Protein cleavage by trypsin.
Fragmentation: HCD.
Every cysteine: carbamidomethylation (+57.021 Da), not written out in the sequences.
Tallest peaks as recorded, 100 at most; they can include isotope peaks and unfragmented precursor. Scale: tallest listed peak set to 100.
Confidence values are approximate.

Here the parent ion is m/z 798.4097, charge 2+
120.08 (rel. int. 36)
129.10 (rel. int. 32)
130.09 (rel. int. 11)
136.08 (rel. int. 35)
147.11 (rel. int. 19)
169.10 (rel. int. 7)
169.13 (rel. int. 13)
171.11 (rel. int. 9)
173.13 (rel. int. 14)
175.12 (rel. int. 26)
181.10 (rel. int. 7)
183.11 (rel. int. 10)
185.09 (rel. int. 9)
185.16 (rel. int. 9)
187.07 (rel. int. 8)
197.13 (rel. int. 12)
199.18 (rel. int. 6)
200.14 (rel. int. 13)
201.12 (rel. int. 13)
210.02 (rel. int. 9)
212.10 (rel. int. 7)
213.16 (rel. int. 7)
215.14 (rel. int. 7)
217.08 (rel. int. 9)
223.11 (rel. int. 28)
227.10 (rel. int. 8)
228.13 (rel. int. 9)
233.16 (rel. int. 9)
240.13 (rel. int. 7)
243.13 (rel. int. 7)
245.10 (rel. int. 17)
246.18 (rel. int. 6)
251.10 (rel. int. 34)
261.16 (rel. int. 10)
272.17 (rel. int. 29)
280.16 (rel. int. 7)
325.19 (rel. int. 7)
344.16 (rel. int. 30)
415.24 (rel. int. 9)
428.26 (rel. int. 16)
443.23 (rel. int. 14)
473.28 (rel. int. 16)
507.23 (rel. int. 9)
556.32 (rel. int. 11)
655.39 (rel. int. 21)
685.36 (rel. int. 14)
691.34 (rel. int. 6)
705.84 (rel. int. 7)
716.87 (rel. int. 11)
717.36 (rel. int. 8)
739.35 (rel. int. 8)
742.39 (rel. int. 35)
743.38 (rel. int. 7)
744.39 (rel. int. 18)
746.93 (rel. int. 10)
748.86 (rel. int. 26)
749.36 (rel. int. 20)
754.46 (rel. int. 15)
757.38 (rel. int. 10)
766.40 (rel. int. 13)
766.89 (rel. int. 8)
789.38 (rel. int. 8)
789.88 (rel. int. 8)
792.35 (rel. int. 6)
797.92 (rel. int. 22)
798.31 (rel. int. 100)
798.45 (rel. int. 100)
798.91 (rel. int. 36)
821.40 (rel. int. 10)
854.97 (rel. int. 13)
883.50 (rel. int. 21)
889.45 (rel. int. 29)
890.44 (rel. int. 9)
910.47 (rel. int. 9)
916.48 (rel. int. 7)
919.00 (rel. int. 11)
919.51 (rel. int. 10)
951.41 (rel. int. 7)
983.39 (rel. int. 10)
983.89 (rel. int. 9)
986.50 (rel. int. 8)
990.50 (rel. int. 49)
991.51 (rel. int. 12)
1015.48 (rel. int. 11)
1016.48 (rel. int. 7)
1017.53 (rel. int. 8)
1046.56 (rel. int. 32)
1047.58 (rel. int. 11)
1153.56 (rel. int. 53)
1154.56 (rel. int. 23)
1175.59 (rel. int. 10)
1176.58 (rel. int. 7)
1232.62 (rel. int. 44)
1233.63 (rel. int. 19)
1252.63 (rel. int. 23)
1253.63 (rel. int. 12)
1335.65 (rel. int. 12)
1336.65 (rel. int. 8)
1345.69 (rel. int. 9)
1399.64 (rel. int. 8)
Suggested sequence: SYIGEYEVVQGVPR
Certainty: confident, 99%
Other possibilities: none in contention
PTMs: none
Precursor error: +3.6 ppm
Matched intensity: 20%
Backbone bonds with an ion: 10 of 13
Order taken from the database: S1-Y2, G4-E5, G11-V12
Ions assigned: 1232.62 -> y11 | 136.08 -> imm. Y | 251.10 -> b2 | 1046.56 -> y9 | 272.17 -> y2 | 223.11 -> a2 | 175.12 -> y1 | 655.39 -> y6 | 883.50 -> y8 | 1233.63 -> y11 M+1 | 428.26 -> y4 | 754.46 -> y7 | 556.32 -> y5